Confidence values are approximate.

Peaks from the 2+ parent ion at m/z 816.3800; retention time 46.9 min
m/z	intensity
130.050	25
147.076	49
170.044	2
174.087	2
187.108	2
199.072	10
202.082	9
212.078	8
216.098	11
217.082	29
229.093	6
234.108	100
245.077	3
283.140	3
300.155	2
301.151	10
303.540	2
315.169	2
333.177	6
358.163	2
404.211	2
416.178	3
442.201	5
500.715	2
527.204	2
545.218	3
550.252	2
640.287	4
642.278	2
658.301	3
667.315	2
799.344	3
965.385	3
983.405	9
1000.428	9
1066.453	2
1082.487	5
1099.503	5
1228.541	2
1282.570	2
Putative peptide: NSVDELNNNVEAVSQ - 99%
Elemental formula: C65H106N20O29; Calculated mass: 1630.7435 Da; Intensity explained: 89%; Bonds covered: 11 of 14; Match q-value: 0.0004; Protein: Fibrinogen beta chain (FGB, P02675); Location: 125-139; Protein's organism: Homo sapiens; Order taken from the database: N1-S2
Fragment annotation:
130.050	y1-17
147.076	y1
174.087	a2
187.108	internal-SV
202.082	b2
216.098	y2-18
217.082	y2-17
229.093	internal-NN
234.108	y2
245.077	internal-DE
283.140	b3-18
300.155	internal-VEA
301.151	b3
315.169	y3-18
333.177	y3
358.163	internal-DEL
404.211	y4
416.178	b4
442.201	internal-NNNV
527.204	b5-18
545.218	b5
640.287	b6-18
658.301	b6
983.405	b9-17
1000.428	b9
1082.487	b10-17
1099.503	b10
1228.541	b11
1282.570	b12-17

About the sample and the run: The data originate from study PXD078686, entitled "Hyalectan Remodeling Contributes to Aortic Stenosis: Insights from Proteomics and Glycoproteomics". The biological source of the sample is Homo sapiens. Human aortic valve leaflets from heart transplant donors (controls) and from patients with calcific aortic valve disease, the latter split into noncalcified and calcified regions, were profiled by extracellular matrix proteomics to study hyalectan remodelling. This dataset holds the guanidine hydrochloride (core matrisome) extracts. Recorded for this sample: material: aortic valve leaflet; extract: 4 M guanidine hydrochloride extract (core matrisome), deglycosylated. Protein cleavage by trypsin. Fragment spectra were generated by HCD and measured on Q Exactive HF.